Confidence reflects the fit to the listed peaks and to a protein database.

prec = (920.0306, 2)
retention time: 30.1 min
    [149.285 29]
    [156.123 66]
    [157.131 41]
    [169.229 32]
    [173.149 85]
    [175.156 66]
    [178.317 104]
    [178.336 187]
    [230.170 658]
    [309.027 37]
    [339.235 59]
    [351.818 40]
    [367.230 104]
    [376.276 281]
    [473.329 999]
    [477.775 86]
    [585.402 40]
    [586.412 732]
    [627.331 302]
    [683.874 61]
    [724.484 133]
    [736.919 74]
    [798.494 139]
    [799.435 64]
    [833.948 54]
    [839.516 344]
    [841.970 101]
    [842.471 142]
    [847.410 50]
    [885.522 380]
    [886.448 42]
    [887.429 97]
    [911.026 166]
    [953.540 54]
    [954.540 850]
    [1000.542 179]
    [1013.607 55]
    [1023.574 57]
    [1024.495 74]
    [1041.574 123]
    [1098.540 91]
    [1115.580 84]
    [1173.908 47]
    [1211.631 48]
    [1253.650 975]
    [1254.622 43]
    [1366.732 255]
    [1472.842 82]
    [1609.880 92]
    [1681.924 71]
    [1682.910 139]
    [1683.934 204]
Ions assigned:
y1 376.276
y2 473.329
y3 586.412
y5 798.494
y6 885.522
y7 1000.542
y8 1115.580
y9 1472.842
y9(2+) 736.919
b1 367.230
b2 724.484
b3 839.516
b4 954.540
b5 1041.574
b7 1253.650
b7(2+) 627.331
b8 1366.732
b8(2+) 683.874
y8-NH3 1098.540
b5-H2O 1023.574
a1 339.235
p-H2O(2+) 911.026
whole tag 230.170
Putative IDs:
1. (+229.16)-HK(+229.16)DDSPDLPK(+229.16)	firm, 99%
Intensity explained: 76%
Bonds covered: 8 of 9
Precursor neutral mass: 1838.047 Da

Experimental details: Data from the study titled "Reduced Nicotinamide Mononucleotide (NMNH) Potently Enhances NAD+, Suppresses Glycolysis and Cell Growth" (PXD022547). Source species: Homo sapiens. Experimental condition: material: cultured cells. The peptides result from digestion with trypsin. MS instrument: Orbitrap Fusion Lumos | fragmentation: HCD.